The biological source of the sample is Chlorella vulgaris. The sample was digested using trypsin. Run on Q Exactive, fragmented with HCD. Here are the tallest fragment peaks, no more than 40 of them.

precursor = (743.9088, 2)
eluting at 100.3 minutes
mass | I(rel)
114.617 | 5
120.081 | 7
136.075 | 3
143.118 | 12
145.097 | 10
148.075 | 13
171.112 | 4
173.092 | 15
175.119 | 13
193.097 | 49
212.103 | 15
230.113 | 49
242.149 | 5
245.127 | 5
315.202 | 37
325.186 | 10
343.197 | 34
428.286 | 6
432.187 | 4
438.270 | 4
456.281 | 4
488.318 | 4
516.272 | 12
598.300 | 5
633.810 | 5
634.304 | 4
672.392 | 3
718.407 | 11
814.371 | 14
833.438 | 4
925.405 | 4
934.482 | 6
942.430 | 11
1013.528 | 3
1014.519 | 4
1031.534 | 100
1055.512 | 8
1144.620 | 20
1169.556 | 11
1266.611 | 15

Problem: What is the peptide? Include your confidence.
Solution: TAGIIPTDTESLLR
Assignment confidence: 99%
Alternative assignments: -

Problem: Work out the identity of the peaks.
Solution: 143.118 internal GI-CO; 145.097 a_2; 171.112 internal GI; 173.092 b_2; 175.119 y_1; 212.103 b_3-H2O; 230.113 b_3; 242.149 internal AGI; 315.202 a_4; 325.186 b_4-H2O; 343.197 b_4; 428.286 a_5; 438.270 b_5-H2O; 456.281 b_5; 488.318 y_4; 516.272 y_9^2; 718.407 y_6; 833.438 y_7; 934.482 y_8; 1013.528 y_9-H2O; 1031.534 y_9; 1144.620 y_10

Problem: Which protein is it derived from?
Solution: Uncharacterized protein (D9Q98_008180, A0A9D4YSZ8), residues 673 to 686.